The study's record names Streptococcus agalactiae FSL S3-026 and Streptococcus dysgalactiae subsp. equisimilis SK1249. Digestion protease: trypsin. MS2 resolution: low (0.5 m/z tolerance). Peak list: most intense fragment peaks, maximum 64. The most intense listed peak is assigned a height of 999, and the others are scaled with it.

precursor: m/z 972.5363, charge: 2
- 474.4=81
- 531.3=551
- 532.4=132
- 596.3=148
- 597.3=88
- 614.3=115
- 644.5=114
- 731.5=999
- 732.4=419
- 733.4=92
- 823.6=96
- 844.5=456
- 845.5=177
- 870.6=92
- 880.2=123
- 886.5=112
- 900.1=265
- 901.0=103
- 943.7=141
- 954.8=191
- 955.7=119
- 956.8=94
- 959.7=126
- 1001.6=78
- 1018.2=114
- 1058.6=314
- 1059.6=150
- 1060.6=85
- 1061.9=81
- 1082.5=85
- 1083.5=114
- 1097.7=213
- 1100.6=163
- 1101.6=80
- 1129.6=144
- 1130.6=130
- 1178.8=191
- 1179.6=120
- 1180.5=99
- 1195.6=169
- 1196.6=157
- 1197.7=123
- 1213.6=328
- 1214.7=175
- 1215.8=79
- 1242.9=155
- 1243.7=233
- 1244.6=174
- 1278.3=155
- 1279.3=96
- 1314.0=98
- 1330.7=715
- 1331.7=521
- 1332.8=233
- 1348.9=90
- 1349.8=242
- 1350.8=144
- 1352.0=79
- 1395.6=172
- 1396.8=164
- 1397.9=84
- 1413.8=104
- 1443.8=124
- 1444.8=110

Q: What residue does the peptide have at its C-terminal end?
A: It is lysine (K).

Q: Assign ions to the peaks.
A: y4 (474.4), y5 +G (531.3), y6 +I (644.5), y7 +S (731.5), y8 +I (844.5), y9 +V (943.7), y10 +D (1058.6), y11 +A (1129.6), y12 +N (1243.7), y13 +S (1330.7), y14 +I (1443.8), b6 (614.3), b9 +SNA (886.5), b10 +D (1001.6), b11 +V (1100.6), b12 +I (1213.6), b14 +SI (1413.8), b6-H2O (596.3), b11-H2O (1082.5), b11-NH3 (1083.5), b12-H2O (1195.6), y5 13C (532.4), y7 13C (732.4), y8 13C (845.5), y10 13C (1059.6), b11 13C (1101.6), y11 13C (1130.6), b12 13C (1214.7), y12 13C (1244.6), y13 13C (1331.7), y14 13C (1444.8)

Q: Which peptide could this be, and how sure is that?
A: VSLNSISNADVISIGDVLK
How sure: 0.99